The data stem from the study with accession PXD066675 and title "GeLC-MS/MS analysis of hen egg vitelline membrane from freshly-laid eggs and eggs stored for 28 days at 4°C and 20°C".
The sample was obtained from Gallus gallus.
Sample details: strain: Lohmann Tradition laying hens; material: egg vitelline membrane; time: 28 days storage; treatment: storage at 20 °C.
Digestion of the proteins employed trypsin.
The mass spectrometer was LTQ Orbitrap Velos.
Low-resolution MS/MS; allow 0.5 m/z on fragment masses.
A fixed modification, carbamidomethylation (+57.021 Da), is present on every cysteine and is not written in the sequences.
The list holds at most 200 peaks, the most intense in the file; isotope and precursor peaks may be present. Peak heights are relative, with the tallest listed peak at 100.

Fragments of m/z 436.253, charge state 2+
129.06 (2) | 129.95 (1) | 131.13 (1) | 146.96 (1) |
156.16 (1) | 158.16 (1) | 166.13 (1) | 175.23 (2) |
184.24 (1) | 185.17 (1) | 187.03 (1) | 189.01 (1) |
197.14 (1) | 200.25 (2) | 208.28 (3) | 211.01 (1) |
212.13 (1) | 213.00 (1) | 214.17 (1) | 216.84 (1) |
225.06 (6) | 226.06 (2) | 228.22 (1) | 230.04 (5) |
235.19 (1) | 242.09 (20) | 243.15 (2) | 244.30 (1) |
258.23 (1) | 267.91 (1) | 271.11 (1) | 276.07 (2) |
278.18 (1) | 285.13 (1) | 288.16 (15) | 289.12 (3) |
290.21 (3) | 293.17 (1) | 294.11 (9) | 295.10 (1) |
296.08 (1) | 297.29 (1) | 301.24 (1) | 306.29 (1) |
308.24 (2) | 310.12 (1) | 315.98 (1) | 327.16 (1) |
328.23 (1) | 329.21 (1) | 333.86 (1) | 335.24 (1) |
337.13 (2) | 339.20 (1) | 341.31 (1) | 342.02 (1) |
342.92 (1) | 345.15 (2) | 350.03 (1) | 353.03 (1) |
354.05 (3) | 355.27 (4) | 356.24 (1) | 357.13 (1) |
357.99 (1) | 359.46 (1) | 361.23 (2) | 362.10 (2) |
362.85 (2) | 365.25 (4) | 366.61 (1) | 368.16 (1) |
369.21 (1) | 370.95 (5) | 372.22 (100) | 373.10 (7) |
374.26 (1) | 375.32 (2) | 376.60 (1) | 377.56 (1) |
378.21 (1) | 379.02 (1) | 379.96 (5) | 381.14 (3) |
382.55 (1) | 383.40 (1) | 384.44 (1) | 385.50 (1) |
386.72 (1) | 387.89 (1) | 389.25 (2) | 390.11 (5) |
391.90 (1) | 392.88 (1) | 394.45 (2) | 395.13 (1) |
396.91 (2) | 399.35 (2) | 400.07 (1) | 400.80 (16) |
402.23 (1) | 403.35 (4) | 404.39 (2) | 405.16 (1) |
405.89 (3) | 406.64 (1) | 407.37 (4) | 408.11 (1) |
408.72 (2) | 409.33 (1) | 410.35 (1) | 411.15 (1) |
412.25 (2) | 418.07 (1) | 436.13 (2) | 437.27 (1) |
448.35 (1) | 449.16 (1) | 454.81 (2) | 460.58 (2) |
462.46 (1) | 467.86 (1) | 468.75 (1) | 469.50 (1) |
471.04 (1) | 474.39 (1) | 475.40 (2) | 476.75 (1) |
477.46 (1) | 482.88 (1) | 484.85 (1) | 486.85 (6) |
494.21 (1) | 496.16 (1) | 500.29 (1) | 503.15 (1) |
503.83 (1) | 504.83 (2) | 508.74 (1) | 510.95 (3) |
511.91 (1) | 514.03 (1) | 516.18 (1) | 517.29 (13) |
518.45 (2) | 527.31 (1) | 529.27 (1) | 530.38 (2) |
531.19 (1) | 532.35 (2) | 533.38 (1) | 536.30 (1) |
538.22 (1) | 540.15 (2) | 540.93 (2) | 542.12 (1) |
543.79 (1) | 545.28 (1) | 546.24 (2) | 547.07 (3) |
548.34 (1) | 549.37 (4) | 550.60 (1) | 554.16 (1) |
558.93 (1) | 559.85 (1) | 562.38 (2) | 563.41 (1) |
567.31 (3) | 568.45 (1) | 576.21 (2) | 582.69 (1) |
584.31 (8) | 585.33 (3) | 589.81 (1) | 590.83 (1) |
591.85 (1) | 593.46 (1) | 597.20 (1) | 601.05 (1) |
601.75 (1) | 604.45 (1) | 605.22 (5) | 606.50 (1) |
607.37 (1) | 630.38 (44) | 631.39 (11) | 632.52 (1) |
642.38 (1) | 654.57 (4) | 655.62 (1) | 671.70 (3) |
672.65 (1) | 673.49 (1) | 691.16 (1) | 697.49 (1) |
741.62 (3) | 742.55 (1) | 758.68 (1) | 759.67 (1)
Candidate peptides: {"IQNIDIR": "probable, 85%", "IQINDIR": "unlikely, 10%"}
Mods: none
Explained intensity: 22%
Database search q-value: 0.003
Protein match: Apolipoprotein B (APOB, A0A8V0XV56)
Position in protein: 2264-2270
Organism: Gallus gallus
Observed mass: 870.491 Da
Residues the ladder does not order: I1-Q2, N3-I4, I6-R7
Ions assigned (top candidate): 288.16 y2, 403.35 y3, 630.38 y5, 242.09 b2, 584.31 b5, 225.06 b2-NH3, 567.31 b5-NH3, 568.45 b5-NH3+i, 585.33 b5+i, 631.39 y5+i